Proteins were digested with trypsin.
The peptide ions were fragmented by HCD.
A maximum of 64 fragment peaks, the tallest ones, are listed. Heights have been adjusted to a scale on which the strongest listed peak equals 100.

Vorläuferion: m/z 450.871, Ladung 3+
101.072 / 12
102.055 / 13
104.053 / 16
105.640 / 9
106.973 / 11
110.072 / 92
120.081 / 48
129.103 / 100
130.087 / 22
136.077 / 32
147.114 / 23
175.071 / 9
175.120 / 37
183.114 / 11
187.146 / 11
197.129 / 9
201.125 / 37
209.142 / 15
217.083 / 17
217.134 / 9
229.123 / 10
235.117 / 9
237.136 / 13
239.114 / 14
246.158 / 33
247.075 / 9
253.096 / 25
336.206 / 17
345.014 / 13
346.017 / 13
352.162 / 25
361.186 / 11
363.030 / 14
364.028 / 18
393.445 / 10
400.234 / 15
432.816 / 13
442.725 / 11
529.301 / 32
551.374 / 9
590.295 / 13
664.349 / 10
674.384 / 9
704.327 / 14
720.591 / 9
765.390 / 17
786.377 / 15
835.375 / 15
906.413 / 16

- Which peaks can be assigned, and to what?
  - 175.12: y1
- 590.30: y4
- 704.33: y5
- 835.38: y6
- 906.41: y7
- 229.12: b2
- 201.13: a2
- 102.06: Imm-E
- 104.05: Imm-M
- 110.07: Imm-H
- 120.08: Imm-F

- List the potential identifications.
  * LDSEAMNHFMR | almost certain, 99%

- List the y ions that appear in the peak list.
  y1, y4, y5, y6 and y7.